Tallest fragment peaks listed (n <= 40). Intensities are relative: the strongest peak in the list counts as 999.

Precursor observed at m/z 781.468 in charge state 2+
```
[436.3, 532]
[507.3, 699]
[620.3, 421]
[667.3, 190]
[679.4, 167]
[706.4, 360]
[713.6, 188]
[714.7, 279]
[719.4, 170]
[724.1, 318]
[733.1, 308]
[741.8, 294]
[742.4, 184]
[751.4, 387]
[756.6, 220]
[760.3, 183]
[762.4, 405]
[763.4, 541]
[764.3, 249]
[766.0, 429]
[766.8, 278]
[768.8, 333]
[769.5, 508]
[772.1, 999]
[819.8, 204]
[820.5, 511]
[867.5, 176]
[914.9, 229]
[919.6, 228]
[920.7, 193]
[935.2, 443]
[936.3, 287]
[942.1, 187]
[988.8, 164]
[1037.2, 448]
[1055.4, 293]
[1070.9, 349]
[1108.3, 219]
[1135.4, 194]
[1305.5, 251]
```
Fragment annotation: [(772.1, "p-18^2"), (507.3, "y5"), (436.3, "y4"), (820.5, "y8"), (620.3, "y6"), (1055.4, "b10"), (919.6, "y9"), (1135.4, "y11"), (742.4, "b7")]
Likeliest peptide: LIAEESVSLLAAALR[Label:13C(6)]
ID confidence: confident
Modified residues: a heavy SILAC label on R15; Elemental formula: C63[13C]6H122N18O22; Calculated mass: 1560.9182 Da; Matched intensity: 31%; Cleavages seen: 6 of 14; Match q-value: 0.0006; Protein match: Monofunctional C1-tetrahydrofolate synthase, mitochondrial (Mthfd1l, Q3V3R1); Residues: 311-325; Species: Mus musculus; Neutral mass: 1560.921 Da

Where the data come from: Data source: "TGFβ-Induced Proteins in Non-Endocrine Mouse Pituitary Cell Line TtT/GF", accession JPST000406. The sample is from Mus musculus. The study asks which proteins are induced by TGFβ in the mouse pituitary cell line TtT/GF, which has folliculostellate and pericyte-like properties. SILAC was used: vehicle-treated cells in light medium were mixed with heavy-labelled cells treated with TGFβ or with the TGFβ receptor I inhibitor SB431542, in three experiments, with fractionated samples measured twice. Sample details: strain: TtT/GF; material: cultured cells; silac mix: vehicle (light) and TGFβ (heavy); fraction: fraction 4. The peptides result from digestion with trypsin. Instrument for these spectra: LTQ Orbitrap. Fragment masses are of low resolution, good to about 0.5 m/z.